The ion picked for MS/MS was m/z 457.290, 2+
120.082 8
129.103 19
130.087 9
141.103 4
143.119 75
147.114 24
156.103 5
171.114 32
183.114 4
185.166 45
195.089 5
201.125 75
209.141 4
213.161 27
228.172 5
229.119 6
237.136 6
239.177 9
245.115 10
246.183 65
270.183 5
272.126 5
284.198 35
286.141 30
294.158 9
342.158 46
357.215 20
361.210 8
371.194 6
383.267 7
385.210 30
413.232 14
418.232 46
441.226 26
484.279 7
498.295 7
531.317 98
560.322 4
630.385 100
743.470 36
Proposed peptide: GLIVIGDVK (prob. 99%)
Mods: none
Molecular formula: C42H76N10O12
Matched intensity: 72%
Source protein: Orotidine 5'-phosphate decarboxylase (pyrF, Q1Q1G1)
Position in protein: 107-115
Precursor neutral mass: 912.565 Da
Peak labels: y1 147.11, y2 246.18, y3 361.21, y4 418.23, y5 531.32, y6 630.39, y7 743.47, b2 171.11, b3 284.20, b4 383.27, y1-H2O 129.10, y1-NH3 130.09, y2-H2O 228.17, a2 143.12, internal IV-CO 185.17, internal IV 213.16, internal VIG 270.18, internal GDV 272.13, internal IGD 286.14, internal VIGD 385.21

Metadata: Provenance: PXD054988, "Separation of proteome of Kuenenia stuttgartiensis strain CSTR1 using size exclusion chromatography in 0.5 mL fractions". The sample was sourced from Candidatus Kuenenia stuttgartensis. Cell extract of the anammox bacterium Kuenenia stuttgartiensis strain CSTR1 was separated by size exclusion chromatography into 0.5 mL fractions. Each fraction and the crude extract were analysed by shotgun proteomics to map protein elution profiles. Experimental condition: run type: fraction series; strain: CSTR1; material: cell extract; extract: size exclusion fraction F17 (0.5 mL); fraction: F17. The peptides come from proteins digested with trypsin. Mass spectrometer: Orbitrap Fusion. Fragmentation method: HCD.